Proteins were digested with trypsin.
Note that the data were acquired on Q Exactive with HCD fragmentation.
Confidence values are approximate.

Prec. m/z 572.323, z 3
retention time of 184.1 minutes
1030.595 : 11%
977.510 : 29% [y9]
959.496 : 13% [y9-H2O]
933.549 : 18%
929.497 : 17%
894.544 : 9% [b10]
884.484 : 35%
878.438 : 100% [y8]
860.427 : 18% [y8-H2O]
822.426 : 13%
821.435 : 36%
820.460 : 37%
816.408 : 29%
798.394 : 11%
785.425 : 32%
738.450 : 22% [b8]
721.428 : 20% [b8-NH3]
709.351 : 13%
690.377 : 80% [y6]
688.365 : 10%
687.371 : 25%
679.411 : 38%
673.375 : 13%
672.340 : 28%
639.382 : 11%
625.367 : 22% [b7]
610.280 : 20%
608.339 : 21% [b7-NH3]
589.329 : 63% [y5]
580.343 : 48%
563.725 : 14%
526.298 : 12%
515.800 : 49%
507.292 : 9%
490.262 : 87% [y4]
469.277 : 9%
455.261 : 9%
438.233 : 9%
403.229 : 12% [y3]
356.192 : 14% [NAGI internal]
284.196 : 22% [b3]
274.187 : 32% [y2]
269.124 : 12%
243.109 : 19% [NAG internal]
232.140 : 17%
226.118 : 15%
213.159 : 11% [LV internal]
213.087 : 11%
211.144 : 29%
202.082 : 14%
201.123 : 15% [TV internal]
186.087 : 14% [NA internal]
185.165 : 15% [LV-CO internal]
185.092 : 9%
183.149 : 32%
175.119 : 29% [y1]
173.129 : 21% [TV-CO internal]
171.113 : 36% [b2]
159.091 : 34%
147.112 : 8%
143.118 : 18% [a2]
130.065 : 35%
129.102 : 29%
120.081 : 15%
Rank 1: VALVNAGIVGMTVSEVR
Assignment confidence: firm, 99%
Other candidates: none found
Elemental formula: C74H131N21O23S | Calculated monoisotopic mass: 1713.9447 Da | Explained intensity: 48% | Bonds covered: 12 of 16 | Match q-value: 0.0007 | Observed mass: 1713.947 Da | Order not fixed by the main ion series: V1-A2, V4-G7